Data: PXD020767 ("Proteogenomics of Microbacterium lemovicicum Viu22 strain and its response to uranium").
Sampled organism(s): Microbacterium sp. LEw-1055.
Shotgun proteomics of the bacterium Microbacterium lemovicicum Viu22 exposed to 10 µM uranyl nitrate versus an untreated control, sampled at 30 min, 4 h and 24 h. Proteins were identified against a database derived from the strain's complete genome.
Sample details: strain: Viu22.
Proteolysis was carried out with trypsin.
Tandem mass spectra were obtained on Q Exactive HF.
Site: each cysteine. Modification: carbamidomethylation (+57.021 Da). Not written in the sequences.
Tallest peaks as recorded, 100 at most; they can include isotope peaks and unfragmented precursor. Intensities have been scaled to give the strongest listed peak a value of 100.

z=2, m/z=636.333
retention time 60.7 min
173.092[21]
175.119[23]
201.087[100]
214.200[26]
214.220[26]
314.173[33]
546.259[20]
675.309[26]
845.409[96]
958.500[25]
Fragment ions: y1 +R 175.119; y5 546.259; y6 +E 675.309; y8 +GI 845.409; y9 +L 958.500; b2 +AE 201.087; b3 +L 314.173; a2 173.092
What it could be:
  AELLGIEGGQER | confident, 99%
Modified residues: none
Theoretical neutral mass: 1270.6517 Da
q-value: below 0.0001
Order taken from the database: A1-E2, G5-I6, G8-E11